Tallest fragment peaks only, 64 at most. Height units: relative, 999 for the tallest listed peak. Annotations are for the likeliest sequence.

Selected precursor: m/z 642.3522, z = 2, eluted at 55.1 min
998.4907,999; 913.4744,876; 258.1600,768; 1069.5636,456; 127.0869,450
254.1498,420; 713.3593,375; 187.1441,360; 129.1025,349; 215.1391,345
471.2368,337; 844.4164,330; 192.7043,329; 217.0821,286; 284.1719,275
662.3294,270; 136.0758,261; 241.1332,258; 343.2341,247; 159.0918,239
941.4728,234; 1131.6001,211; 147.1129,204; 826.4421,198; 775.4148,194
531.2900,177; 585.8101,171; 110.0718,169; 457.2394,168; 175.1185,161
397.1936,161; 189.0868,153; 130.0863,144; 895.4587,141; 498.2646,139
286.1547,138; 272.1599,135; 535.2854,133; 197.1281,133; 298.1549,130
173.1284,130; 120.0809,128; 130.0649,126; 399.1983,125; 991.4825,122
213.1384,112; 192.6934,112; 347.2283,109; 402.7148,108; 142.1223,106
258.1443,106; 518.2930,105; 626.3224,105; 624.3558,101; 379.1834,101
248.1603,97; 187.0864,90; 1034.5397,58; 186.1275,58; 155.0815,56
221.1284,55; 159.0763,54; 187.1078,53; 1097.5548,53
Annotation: 110.0718: imm(H), 129.1025: y1-18, 130.0863: y1-17, 147.1129: y1, 187.1441: a2, 197.1281: b2-18, 215.1391: b2, 254.1498: b3-18, 258.1443: TGV internal, 272.1599: b3, 284.1719: y2, 399.1983: y3, 457.2394: y8^2, 498.2646: y4, 535.2854: y10^2, 585.8101: y11^2, 626.3224: y5, 713.3593: y6, 826.4421: y7, 895.4587: y8-18, 913.4744: y8, 1069.5636: y10
Call: LTGVSISQVN[Deamidated]HK - secure
PTMs: deamidation on N10 | Precursor mass error: +1.3 ppm | Intensity explained: 40% | Bonds covered: 11 of 11 | Protein match: Flotillin-1 (FLOT1, O75955) | Protein's organism: Homo sapiens | Residues the ladder does not order: none
Apparently also in the isolation window: WVGPPNDNGVTK (2+), giving 248.1603: y2, 286.1547: b2, 347.2283: y3, 518.2930: y5, 844.4164: y8, 941.4728: y9, 998.4907: y10, 1097.5548: y11

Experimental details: The sample originates from Homo sapiens. Conditions of this sample: material: saliva; clinical group: healthy; fraction: 4. Enzyme: trypsin. Fragmented using HCD.